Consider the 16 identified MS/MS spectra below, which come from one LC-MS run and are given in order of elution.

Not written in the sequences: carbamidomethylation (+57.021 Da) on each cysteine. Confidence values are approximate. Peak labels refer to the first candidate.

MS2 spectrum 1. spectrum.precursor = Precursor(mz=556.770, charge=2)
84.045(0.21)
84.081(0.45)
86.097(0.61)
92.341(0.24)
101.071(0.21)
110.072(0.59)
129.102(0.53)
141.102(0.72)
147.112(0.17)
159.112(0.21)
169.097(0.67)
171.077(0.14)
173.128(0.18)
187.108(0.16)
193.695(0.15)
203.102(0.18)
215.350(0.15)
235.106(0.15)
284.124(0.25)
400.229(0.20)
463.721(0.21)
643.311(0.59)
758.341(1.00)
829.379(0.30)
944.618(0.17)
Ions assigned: y3 +PQR = 400.229 | y6 +GGE = 643.311 | y7 +D = 758.341 | y8 +A = 829.379 | y9^2 +P = 463.721 | b2 +VS = 187.108 | b2-H2O = 169.097 | a2 = 159.112 | internal PAD = 284.124 | immonium E-H2O = 84.045 | immonium Q = 101.071
Shortlist:
- VSPADGGEPQR (secure)

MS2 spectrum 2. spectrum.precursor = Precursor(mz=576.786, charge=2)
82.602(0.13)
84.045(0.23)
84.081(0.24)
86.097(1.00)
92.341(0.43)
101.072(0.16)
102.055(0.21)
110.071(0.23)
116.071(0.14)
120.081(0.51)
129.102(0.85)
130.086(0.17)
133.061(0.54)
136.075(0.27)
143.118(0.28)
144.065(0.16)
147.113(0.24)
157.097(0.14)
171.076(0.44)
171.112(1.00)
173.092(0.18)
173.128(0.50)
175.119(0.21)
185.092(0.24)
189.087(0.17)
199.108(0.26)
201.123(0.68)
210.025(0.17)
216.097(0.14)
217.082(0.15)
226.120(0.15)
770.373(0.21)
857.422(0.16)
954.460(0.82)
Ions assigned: y1 +R = 175.119 | y7 = 770.373 | y8 +S = 857.422 | y9 +P = 954.460 | b2 +TP = 199.108 | a2 = 171.112 | immonium E-H2O = 84.045 | immonium E = 102.055
Shortlist:
- TPPSPAPNESR (probable)

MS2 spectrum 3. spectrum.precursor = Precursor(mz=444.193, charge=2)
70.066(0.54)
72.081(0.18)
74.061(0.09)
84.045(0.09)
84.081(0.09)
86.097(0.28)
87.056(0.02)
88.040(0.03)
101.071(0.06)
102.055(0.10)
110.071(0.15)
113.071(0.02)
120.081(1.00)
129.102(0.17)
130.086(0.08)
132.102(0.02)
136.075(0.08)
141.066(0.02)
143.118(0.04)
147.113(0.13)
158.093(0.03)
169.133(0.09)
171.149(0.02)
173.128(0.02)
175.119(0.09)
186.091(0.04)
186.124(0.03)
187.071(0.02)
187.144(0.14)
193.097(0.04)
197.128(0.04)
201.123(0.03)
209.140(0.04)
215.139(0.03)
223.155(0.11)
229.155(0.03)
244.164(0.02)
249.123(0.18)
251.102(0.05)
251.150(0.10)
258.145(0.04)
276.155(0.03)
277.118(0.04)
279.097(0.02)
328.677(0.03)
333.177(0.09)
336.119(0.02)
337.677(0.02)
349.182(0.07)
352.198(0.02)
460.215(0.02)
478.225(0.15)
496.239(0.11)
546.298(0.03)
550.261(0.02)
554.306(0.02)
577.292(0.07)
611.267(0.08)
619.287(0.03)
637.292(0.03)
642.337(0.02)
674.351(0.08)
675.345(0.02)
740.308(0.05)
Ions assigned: y1 +K = 147.113 | y2 +E = 276.155 | y3 +G = 333.177 | y4 +Y = 496.239 | y5 +D = 611.267 | y6 +E = 740.308 | b2 +FE = 277.118 | y1-H2O = 129.102 | y1-NH3 = 130.086 | y2-H2O = 258.145 | y4-H2O = 478.225 | a2 = 249.123 | internal DYG = 336.119 | immonium E-H2O = 84.045 | immonium K-NH3 = 84.081 | immonium D = 88.040 | immonium E = 102.055 | immonium F = 120.081 | immonium Y = 136.075
Shortlist:
- FEDYGEK (secure)
Further peaks fit a co-eluting peptide: HITESSPVESSR (3+), giving y1 = 175.119 | b2 = 251.150 | y3 = 349.182 | b3 = 352.198 | y5 = 577.292 | y6 = 674.351

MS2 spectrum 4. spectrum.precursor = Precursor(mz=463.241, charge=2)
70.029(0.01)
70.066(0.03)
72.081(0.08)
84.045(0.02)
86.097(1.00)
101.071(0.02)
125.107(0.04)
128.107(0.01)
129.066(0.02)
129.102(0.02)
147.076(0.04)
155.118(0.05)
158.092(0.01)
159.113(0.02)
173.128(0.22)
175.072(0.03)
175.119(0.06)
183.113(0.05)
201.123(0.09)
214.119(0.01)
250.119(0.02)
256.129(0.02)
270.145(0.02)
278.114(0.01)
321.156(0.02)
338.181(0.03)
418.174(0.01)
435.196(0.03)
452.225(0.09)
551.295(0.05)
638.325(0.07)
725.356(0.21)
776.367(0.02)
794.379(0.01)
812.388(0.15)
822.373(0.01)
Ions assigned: y1 +R = 175.119 | y2 +Y = 338.181 | y3 +N = 452.225 | y4 +V = 551.295 | y5 +S = 638.325 | y6 +S = 725.356 | y7 +S = 812.388 | b2 +LS = 201.123 | y1-NH3 = 158.092 | y2-NH3 = 321.156 | y3-NH3 = 435.196 | y7-H2O = 794.379 | b2-H2O = 183.113 | b3-H2O = 270.145 | a2 = 173.128 | internal SS-CO = 147.076 | internal SS = 175.072 | internal VN = 214.119 | internal NY-CO = 250.119 | internal NY = 278.114 | immonium V = 72.081 | immonium L/I = 86.097
Shortlist:
- LSSSVNYR (secure)

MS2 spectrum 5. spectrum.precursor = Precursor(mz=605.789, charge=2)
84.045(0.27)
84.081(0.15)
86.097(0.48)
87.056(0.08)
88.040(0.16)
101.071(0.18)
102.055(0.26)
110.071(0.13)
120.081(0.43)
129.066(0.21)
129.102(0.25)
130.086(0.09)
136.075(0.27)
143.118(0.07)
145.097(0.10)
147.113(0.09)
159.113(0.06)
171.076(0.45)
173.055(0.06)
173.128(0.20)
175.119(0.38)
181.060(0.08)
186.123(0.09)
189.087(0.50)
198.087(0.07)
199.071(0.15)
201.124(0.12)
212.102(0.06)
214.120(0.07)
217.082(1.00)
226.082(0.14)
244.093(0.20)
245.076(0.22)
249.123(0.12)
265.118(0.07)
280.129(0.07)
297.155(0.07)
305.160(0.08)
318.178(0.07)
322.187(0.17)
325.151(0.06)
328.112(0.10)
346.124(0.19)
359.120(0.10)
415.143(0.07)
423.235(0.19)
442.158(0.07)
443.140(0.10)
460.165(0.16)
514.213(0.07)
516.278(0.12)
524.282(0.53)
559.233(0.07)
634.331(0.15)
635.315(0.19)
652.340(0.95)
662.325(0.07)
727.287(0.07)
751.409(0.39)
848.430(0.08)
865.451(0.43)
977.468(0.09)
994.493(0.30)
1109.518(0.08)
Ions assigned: y1 +R = 175.119 | y2 +F = 322.187 | y3 +T = 423.235 | y4 +T = 524.282 | y5 +Q = 652.340 | y6 +V = 751.409 | y7 +N = 865.451 | y8 +E = 994.493 | y9 +D = 1109.518 | b2 +TD = 217.082 | b3 +E = 346.124 | b4 +N = 460.165 | b5 +V = 559.233 | y2-NH3 = 305.160 | y5-H2O = 634.331 | y5-NH3 = 635.315 | y7-NH3 = 848.430 | y8-NH3 = 977.468 | b2-H2O = 199.071 | b3-H2O = 328.112 | b4-H2O = 442.158 | b4-NH3 = 443.140 | a2 = 189.087 | internal NV-CO = 186.123 | internal NV = 214.120 | internal EN-H2O = 226.082 | internal EN = 244.093 | internal DE = 245.076 | internal TF = 249.123 | internal DEN = 359.120 | immonium E-H2O = 84.045 | immonium N = 87.056 | immonium D = 88.040 | immonium Q = 101.071 | immonium E = 102.055 | immonium F = 120.081
Shortlist:
- TDENVQTTFR (secure)

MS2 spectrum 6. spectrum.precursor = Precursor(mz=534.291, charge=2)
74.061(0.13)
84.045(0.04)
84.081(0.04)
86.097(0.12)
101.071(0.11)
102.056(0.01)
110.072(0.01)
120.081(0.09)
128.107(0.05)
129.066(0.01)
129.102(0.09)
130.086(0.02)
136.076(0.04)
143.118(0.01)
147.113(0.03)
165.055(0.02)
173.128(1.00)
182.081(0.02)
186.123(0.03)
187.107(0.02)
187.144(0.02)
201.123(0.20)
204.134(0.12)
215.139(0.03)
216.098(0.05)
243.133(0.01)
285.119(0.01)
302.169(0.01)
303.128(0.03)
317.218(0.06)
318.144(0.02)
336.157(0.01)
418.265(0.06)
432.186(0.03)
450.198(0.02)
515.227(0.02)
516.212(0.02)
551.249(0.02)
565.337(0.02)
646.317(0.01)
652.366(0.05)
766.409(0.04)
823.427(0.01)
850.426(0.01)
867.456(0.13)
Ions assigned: y1 +K = 147.113 | y2 +G = 204.134 | y3 +I = 317.218 | y4 +T = 418.265 | y5 +F = 565.337 | y6 +S = 652.366 | y7 +N = 766.409 | y8 +T = 867.456 | b2 +TV = 201.123 | b3 +T = 302.169 | y1-H2O = 129.102 | y1-NH3 = 130.086 | y2-H2O = 186.123 | y2-NH3 = 187.107 | y8-NH3 = 850.426 | a1 = 74.061 | a2 = 173.128 | internal TI-CO = 187.144 | internal TI = 215.139 | internal TN = 216.098 | internal TNS-H2O = 285.119 | internal TNS = 303.128 | internal SFT-H2O = 318.144 | internal SFT = 336.157 | internal TNSF = 450.198 | immonium K-NH3 = 84.081 | immonium L/I = 86.097 | immonium F = 120.081
Shortlist:
- TVTNSFTIGK (secure)

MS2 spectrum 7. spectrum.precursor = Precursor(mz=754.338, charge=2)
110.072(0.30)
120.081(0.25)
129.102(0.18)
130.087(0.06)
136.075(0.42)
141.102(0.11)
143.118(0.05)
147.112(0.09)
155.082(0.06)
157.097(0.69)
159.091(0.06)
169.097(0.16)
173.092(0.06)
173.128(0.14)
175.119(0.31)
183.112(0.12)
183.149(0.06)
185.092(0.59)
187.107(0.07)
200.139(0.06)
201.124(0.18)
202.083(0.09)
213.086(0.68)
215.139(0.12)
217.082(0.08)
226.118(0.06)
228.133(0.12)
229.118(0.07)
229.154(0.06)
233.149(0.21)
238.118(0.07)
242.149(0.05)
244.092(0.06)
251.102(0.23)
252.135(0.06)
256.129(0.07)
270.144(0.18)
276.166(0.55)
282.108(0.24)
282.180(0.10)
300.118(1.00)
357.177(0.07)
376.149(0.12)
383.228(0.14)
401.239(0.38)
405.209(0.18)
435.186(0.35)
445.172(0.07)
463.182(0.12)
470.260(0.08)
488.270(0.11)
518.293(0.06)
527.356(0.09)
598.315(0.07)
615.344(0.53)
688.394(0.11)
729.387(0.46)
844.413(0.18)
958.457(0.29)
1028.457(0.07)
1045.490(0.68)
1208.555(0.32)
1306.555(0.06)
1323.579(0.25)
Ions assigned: y1 +R = 175.119 | y2 +T = 276.166 | y3 +E = 405.209 | y4 +L = 518.293 | y5 +P = 615.344 | y6 +N = 729.387 | y7 +D = 844.413 | y8 +N = 958.457 | y9 +S = 1045.490 | y10 +Y = 1208.555 | y11 +D = 1323.579 | b2 +SP = 185.092 | b3 +D = 300.118 | b4 +Y = 463.182 | y5-NH3 = 598.315 | y9-NH3 = 1028.457 | y11-NH3 = 1306.555 | b3-H2O = 282.108 | b4-H2O = 445.172 | a2 = 157.097 | a4 = 435.186 | internal SN = 202.083 | internal PD = 213.086 | internal YS = 251.102 | internal PDY = 376.149 | immonium Y = 136.075
Shortlist:
- SPDYSNDNPLETR (secure)

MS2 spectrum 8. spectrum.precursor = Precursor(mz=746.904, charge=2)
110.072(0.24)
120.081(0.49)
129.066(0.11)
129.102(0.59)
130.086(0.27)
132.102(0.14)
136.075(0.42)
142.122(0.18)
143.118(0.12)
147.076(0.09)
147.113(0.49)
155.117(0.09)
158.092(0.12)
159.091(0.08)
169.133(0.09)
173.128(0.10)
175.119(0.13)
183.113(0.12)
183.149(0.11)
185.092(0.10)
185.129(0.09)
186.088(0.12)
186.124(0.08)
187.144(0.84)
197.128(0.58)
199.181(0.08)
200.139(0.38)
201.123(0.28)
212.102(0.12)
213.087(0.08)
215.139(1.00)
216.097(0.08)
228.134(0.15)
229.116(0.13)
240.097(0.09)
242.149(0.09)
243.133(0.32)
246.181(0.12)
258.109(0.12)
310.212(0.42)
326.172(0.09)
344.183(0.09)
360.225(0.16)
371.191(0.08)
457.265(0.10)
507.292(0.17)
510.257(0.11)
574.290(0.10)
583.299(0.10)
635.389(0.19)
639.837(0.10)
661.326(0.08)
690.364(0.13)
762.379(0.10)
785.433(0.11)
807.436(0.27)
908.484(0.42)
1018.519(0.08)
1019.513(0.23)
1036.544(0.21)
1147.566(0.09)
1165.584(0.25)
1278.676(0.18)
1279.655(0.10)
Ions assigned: y1 +K = 147.113 | y2 +V = 246.181 | y3 +N = 360.225 | y4 +F = 507.292 | y5 +K = 635.389 | y7 +GD = 807.436 | y8 +T = 908.484 | y9 +Q = 1036.544 | y10 +E = 1165.584 | y10^2 = 583.299 | y11 +L = 1278.676 | y11^2 = 639.837 | y12^2 +T = 690.364 | b2 +IT = 215.139 | b4 +LE = 457.265 | y1-H2O = 129.102 | y1-NH3 = 130.086 | y9-NH3 = 1019.513 | y9-NH3^2 = 510.257 | y10-H2O = 1147.566 | y10-H2O^2 = 574.290 | b2-H2O = 197.128 | b3-H2O = 310.212 | a2 = 187.144 | internal EQ-H2O = 240.097 | internal LE = 243.133 | internal EQ = 258.109 | internal TLE-H2O = 326.172 | internal TLE = 344.183 | internal LEQ = 371.191 | immonium F = 120.081
Shortlist:
- ITLEQTGDKFNVK (secure)

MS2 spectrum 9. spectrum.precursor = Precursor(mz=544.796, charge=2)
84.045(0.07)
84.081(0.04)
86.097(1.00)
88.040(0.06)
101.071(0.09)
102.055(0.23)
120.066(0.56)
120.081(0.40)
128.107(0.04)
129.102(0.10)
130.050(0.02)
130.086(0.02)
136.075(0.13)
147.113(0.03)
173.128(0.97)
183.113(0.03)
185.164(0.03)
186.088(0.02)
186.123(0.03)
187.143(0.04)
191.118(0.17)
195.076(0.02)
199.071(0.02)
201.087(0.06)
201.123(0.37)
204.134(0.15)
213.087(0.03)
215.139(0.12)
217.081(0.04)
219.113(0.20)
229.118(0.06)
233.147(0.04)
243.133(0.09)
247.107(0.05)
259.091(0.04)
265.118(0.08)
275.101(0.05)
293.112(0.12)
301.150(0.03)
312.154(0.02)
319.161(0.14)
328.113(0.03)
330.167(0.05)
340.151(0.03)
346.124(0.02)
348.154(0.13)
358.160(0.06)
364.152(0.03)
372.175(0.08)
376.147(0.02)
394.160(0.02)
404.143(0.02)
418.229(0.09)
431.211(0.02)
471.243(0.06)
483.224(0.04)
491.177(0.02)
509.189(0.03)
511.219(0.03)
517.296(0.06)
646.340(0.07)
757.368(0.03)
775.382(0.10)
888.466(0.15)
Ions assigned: y1 +K = 147.113 | y2 +G = 204.134 | y3 +D = 319.161 | y4 +V = 418.229 | y5 +V = 517.296 | y6 +E = 646.340 | y7 +E = 775.382 | y8 +I = 888.466 | b2 +TV = 201.123 | y1-H2O = 129.102 | y1-NH3 = 130.086 | y2-H2O = 186.123 | y3-H2O = 301.150 | y7-H2O = 757.368 | b2-H2O = 183.113 | a2 = 173.128 | internal IE-CO = 215.139 | internal EV = 229.118 | internal IE = 243.133 | internal EE = 259.091 | internal EEV-H2O = 340.151 | internal EEV = 358.160 | internal IEE = 372.175 | internal VIEE = 471.243 | immonium E-H2O = 84.045 | immonium K-NH3 = 84.081 | immonium L/I = 86.097 | immonium D = 88.040 | immonium E = 102.055
Shortlist:
- TVIEEVVDGK (secure)

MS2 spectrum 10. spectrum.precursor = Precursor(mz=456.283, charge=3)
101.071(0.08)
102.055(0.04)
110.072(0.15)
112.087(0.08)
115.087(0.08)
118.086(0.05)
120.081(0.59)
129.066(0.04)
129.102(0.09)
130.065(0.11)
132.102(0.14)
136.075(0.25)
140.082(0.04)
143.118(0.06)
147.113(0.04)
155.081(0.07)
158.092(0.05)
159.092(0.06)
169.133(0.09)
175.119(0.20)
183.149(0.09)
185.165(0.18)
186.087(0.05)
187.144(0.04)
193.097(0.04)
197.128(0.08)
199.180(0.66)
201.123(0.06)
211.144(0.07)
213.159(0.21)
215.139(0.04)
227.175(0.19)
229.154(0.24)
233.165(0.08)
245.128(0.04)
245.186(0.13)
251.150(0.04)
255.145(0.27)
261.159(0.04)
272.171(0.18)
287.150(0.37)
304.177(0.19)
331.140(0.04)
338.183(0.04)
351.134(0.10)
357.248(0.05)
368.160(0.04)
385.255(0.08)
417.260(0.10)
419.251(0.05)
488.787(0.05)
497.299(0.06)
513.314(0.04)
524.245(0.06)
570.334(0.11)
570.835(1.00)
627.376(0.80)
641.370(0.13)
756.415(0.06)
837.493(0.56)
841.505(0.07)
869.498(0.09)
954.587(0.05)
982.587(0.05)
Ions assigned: y1 +R = 175.119 | y2 +P = 272.171 | y3 +L = 385.255 | y4 +Q = 513.314 | y5 +G = 570.334 | y6 +A = 641.370 | y8 +PV = 837.493 | y8^2 = 419.251 | y9^2 +R = 497.299 | y10^2 +F = 570.835 | y11^2 +L = 627.376 | b2 +IL = 227.175 | b9 = 982.587 | y1-NH3 = 158.092 | y2-NH3 = 255.145 | y9-NH3^2 = 488.787 | a2 = 199.180 | a9 = 954.587 | internal AG = 129.066 | internal PV-CO = 169.133 | internal LP-CO = 183.149 | internal GQ = 186.087 | internal PV = 197.128 | internal LP = 211.144 | internal LF-CO = 233.165 | internal LF = 261.159 | internal FR = 304.177 | internal LFR = 417.260 | immonium Q = 101.071 | immonium R-NH3 = 112.087 | immonium F = 120.081
Shortlist:
- ILFRPVAGQLPR (secure)

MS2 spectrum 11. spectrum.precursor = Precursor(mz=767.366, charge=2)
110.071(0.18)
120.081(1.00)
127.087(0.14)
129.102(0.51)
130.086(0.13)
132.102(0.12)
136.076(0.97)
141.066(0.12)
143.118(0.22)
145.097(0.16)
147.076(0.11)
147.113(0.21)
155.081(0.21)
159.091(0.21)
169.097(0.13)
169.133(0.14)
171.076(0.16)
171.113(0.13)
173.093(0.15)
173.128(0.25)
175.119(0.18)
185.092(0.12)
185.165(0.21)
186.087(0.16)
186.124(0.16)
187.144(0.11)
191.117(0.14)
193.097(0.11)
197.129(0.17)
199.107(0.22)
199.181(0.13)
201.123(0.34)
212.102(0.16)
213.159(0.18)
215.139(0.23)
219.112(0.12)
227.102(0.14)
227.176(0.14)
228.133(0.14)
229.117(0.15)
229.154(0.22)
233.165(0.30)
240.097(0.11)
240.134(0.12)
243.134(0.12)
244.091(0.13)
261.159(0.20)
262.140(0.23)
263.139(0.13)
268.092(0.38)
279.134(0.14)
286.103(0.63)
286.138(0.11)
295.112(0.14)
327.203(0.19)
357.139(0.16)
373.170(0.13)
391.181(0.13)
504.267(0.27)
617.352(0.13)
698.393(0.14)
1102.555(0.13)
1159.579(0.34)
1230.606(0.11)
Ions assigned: y1 +K = 147.113 | y2 +D = 262.140 | y3 +E = 391.181 | y4 +L = 504.267 | y5 +L = 617.352 | y10 = 1102.555 | y11 +G = 1159.579 | y12 +A = 1230.606 | y1-H2O = 129.102 | y1-NH3 = 130.086 | y3-H2O = 373.170 | b3-H2O = 286.103 | b4-H2O = 357.139
Shortlist:
- DSTAGGAEDLLLEDK (secure)

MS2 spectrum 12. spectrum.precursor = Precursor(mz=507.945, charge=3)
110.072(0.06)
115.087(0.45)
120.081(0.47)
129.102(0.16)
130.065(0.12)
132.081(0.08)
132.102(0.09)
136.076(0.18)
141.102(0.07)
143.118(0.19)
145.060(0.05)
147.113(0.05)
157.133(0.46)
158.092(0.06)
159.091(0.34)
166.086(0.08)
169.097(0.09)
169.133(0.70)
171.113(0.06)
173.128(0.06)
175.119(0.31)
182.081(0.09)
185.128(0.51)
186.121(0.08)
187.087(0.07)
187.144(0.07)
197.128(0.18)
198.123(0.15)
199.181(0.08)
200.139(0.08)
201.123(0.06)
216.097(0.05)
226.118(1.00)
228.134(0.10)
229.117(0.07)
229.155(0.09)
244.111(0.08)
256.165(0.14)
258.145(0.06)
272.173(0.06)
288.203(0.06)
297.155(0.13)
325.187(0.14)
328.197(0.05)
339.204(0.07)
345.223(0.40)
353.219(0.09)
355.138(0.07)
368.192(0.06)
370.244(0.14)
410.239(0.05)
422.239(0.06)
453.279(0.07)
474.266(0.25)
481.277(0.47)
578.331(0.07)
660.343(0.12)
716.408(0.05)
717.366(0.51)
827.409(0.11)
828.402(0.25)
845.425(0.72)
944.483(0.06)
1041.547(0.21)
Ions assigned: y1 +R = 175.119 | y2 +I = 288.203 | y3 +G = 345.223 | y4 +E = 474.266 | y5 +W = 660.343 | y6 +G = 717.366 | y7 +Q = 845.425 | y9 +PV = 1041.547 | b2 +LA = 185.128 | b3 +A = 256.165 | b4 +P = 353.219 | b5 +Q = 481.277 | b6 +P = 578.331 | y1-NH3 = 158.092 | y3-NH3 = 328.197 | y7-H2O = 827.409 | y7-NH3 = 828.402 | a2 = 157.133 | a5 = 453.279 | internal AP-CO = 141.102 | internal GI-CO = 143.118 | internal AP = 169.097 | internal PV-CO = 169.133 | internal GI = 171.113 | internal PV = 197.128 | internal PQ-CO = 198.123 | internal VQ-CO = 200.139 | internal PQ = 226.118 | internal VQ = 228.134 | internal APQ = 297.155 | internal QPV = 325.187 | internal AAPQ = 368.192 | internal PQPV = 422.239 | immonium W = 159.091
Shortlist:
- LAAPQPVQGWEGIR (secure)

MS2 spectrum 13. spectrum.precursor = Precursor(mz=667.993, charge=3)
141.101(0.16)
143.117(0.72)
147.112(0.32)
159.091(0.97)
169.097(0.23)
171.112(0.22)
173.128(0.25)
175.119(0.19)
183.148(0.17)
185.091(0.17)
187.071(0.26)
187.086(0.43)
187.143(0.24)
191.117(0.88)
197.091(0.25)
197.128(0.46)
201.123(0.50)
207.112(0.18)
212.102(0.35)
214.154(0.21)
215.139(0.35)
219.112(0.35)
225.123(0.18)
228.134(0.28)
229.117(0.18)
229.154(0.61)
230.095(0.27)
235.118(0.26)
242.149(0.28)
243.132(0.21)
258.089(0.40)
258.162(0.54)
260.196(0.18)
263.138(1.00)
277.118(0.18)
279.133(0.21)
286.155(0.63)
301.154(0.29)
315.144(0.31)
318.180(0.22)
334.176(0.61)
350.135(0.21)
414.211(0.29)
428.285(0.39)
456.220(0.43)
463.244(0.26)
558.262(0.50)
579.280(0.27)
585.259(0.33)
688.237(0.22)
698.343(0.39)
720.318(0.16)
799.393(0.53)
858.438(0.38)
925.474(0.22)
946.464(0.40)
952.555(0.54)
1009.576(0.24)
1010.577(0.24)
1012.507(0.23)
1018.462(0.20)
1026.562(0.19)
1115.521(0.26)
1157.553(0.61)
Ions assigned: y1 +K = 147.112 | y4 +GHD = 456.220 | y5 +E = 585.259 | y6 +L = 698.343 | y7 +T = 799.393 | y8 +F = 946.464 | y10 +PN = 1157.553 | y10^2 = 579.280 | b2 +VW = 286.155 | b3 +Q = 414.211 | a2 = 258.162 | immonium W = 159.091
Shortlist:
- VWQLGSSSPNFTLEGHDK (secure)

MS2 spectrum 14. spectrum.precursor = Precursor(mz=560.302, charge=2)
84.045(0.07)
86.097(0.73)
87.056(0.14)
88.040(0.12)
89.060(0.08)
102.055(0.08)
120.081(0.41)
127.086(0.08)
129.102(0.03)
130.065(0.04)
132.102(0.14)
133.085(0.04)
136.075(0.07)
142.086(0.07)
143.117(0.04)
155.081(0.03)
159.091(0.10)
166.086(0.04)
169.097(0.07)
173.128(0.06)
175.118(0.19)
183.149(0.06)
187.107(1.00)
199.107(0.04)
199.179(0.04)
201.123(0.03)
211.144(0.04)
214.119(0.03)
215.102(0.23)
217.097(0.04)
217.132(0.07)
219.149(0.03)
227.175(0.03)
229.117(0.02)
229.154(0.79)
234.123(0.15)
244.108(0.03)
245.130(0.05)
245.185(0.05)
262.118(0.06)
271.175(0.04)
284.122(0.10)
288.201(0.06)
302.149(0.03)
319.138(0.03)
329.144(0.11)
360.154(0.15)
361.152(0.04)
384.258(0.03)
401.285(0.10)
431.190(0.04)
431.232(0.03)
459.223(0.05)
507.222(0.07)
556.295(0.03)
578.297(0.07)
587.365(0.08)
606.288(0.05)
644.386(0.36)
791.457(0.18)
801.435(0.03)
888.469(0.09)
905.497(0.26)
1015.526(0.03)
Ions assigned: y1 +R = 175.118 | y2 +I = 288.201 | y3 +L = 401.285 | y4 +W = 587.365 | y5 +G = 644.386 | y6 +F = 791.457 | y7 +N = 905.497 | b2 +DV = 215.102 | b3 +N = 329.144 | y2-NH3 = 271.175 | y3-NH3 = 384.258 | y7-NH3 = 888.469 | a1 = 88.040 | a2 = 187.107 | internal LI-CO = 199.179 | internal VN = 214.119 | internal LI = 227.175 | internal NF-CO = 234.123 | internal GW = 244.108 | internal NF = 262.118 | internal NFG = 319.138 | immonium L/I = 86.097 | immonium N = 87.056 | immonium F = 120.081 | immonium W = 159.091
Shortlist:
- DVNFGWLIR (secure)

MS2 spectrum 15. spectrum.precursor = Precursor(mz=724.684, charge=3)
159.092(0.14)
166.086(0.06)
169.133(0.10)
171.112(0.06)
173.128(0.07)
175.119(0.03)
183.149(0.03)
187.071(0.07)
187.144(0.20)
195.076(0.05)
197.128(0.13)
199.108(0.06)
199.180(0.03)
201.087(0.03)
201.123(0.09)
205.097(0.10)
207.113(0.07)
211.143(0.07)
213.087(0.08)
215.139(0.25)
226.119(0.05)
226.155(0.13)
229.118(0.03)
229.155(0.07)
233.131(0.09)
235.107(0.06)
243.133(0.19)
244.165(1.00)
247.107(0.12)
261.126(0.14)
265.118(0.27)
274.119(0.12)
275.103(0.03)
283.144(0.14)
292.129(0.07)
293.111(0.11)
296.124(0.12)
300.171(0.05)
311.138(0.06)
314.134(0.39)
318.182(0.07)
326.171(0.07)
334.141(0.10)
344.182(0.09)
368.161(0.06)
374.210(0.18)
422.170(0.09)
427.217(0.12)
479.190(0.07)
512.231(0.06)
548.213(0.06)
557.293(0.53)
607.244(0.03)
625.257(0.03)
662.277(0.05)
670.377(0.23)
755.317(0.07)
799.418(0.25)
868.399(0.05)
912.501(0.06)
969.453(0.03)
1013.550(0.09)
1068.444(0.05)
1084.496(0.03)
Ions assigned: y2 +PK = 244.165 | y5 +PTD = 557.293 | y6 +L = 670.377 | y7 +E = 799.418 | y8 +I = 912.501 | y9 +T = 1013.550 | b2 +EY = 293.111 | y2-H2O = 226.155 | b2-H2O = 275.103 | b3-H2O = 422.170 | b4-H2O = 479.190 | a2 = 265.118 | internal FGS-H2O = 274.119 | internal FGS = 292.129 | internal PTD-H2O = 296.124 | internal PTD = 314.134 | internal IET-H2O = 326.171 | internal FGE = 334.141 | internal IET = 344.182 | internal YFG = 368.161 | internal LPTD = 427.217
Shortlist:
- EYFGSFGEIETIELPTDPK (probable)

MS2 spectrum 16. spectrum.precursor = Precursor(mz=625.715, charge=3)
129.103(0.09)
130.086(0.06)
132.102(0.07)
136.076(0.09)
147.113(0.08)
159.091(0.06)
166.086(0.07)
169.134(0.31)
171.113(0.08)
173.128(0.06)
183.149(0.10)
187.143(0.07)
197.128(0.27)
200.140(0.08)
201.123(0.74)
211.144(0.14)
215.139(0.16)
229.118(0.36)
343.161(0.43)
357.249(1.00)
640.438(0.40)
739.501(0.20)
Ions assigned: y1 +K = 147.113 | y3 +PL = 357.249 | y6 +GLI = 640.438 | y7 +V = 739.501 | b2 +DL = 229.118 | b3 +N = 343.161 | y1-H2O = 129.103 | y1-NH3 = 130.086 | a2 = 201.123 | internal PV-CO = 169.134 | internal GL = 171.113 | internal LP-CO = 183.149 | internal PV = 197.128 | internal LP = 211.144
Shortlist:
- DLNLPVVGSQIVGLIPLK (probable)

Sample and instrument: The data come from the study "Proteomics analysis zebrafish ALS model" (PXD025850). The sample was sourced from Danio rerio. Proteomics of 6 day old zebrafish larvae comparing a stable C9orf72 knockdown line (C9-miR, synthetic miRNA) with wild-type siblings. The study asks how reduced C9orf72 function alters the larval proteome in an ALS/FTD model. The peptides result from digestion with trypsin. Measured on Q Exactive.